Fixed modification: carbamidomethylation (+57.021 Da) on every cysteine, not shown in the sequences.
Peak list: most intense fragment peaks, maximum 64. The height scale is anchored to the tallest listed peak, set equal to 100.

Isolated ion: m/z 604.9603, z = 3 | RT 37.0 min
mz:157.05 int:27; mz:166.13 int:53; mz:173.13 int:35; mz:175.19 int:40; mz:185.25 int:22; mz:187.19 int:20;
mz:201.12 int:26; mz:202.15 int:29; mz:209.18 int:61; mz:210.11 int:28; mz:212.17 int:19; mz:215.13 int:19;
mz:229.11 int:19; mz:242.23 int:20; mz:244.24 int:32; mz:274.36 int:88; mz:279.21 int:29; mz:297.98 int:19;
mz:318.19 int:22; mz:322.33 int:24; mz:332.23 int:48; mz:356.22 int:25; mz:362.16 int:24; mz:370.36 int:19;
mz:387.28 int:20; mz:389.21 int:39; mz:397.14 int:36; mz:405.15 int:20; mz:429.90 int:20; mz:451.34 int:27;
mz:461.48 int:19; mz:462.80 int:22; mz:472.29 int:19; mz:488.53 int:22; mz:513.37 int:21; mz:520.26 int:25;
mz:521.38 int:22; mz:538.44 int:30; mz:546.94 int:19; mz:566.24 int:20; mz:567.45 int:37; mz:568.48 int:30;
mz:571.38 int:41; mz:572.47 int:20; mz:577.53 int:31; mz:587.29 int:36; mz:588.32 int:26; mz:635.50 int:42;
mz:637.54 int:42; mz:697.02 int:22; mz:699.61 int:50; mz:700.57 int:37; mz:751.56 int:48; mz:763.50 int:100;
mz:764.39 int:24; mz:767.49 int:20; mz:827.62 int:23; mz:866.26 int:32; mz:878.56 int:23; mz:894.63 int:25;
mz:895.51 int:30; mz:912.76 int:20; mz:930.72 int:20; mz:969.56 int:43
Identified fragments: 175.19: y1, 274.36: y2, 488.53: y4, 635.50: y5, 763.50: y7, 209.18: b2, 322.33: b3, 451.34: b4, 538.44: b5, 637.54: b6, 751.56: b7, 764.39: y7 iso1
Suggested sequence: AHLESVNNGQGAM[Oxidation]VDVR (high, 99%)
Mods: oxidation on M13 | Molecular formula: C73H121N25O27S | Monoisotopic mass: 1811.8584 Da | Mass error: +0.3 ppm | Matched intensity: 28% | Protein: Thiosulfate sulfurtransferase (DR_0217, Q9RXT9) | Protein positions: 154-170 | Taxon: Deinococcus radiodurans | Measured neutral mass: 1811.859 Da

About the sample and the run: Proteolytic enzyme: trypsin. Spectra were acquired by HCD fragmentation. Fragment m/z values are accurate only to about 0.5.